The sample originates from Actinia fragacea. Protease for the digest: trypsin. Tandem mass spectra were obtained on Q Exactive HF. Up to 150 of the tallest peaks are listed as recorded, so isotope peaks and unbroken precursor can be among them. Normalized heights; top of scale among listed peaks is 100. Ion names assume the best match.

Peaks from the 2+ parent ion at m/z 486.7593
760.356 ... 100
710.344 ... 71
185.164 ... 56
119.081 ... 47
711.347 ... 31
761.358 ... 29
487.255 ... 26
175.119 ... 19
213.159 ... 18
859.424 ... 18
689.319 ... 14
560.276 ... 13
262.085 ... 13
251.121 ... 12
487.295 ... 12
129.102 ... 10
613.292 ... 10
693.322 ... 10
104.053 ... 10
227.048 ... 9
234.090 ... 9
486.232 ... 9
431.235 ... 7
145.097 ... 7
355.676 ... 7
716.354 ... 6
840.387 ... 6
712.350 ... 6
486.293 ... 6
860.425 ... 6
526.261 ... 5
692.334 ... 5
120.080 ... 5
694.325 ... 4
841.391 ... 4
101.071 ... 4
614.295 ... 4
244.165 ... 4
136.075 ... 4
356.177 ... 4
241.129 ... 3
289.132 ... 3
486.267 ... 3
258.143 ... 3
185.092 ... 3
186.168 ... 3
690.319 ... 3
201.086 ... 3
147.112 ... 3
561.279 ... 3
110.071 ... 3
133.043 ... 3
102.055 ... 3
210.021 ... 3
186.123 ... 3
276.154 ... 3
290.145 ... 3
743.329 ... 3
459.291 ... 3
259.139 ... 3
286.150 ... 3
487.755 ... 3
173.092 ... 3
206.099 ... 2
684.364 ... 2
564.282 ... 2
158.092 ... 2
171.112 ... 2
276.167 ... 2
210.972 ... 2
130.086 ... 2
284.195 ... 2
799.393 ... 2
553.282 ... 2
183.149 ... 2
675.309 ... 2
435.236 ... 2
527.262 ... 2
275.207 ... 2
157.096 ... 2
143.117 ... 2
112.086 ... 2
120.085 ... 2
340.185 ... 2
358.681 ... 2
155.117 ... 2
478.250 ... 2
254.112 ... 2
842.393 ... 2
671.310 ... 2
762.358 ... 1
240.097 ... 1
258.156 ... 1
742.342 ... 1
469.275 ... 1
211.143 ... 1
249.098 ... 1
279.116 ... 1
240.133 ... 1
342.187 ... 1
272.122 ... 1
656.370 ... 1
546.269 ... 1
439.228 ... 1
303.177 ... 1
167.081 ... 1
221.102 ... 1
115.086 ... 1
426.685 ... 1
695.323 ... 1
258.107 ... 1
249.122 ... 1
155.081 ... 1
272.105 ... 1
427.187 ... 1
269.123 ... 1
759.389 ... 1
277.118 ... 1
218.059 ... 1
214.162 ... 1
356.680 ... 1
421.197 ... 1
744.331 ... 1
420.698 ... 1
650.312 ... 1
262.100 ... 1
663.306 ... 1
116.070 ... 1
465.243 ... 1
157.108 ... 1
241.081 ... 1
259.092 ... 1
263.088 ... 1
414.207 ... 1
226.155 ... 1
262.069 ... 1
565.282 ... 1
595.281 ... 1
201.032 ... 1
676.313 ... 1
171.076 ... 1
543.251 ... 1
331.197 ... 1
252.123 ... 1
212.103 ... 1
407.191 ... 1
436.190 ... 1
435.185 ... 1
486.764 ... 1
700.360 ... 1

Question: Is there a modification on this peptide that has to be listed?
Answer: Negative.

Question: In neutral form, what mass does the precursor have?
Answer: 971.504 Da, from (m/z − 1.00728) × 2.

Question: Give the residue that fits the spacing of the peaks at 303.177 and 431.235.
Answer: The separation is 128.058, consistent with glutamine (Q) at residue mass 128.059.

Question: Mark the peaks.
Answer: 175.119 -> y1 +R; 303.177 -> y2 +Q; 431.235 -> y3 +Q; 560.276 -> y4 +E; 689.319 -> y5 +E; 760.356 -> y6 +A; 859.424 -> y7 +V; 213.159 -> b2 +IV; 284.195 -> b3 +A; 157.108 -> y1-H2O; 158.092 -> y1-NH3; 286.150 -> y2-NH3; 414.207 -> y3-NH3; 543.251 -> y4-NH3; 671.310 -> y5-H2O; 742.342 -> y6-H2O; 743.329 -> y6-NH3; 185.164 -> a2; 143.117 -> int VA-CO; 171.112 -> int VA; 173.092 -> int AE-CO; 201.086 -> int AE; 240.097 -> int EQ-H2O; 241.081 -> int EE-H2O; 258.107 -> int EQ; 259.092 -> int EE; 101.071 -> imm Q; 102.055 -> imm E; 112.086 -> imm R-NH3; 186.168 -> a2 isotope; 214.162 -> b2 isotope; 561.279 -> y4 isotope; 690.319 -> y5 isotope; 744.331 -> y6-NH3 isotope; 761.358 -> y6 isotope; 762.358 -> y6 2nd isotope; 860.425 -> y7 isotope

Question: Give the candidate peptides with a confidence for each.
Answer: IVAEEQQR, probability 99%
Probably co-isolated: MFEEC[+57.0215]KK/2 at m/z 486.22, with 147.112 -> y1; 275.207 -> y2; 279.116 -> b2; 435.236 -> y3; 564.282 -> y4; 693.322 -> y5; 840.387 -> y6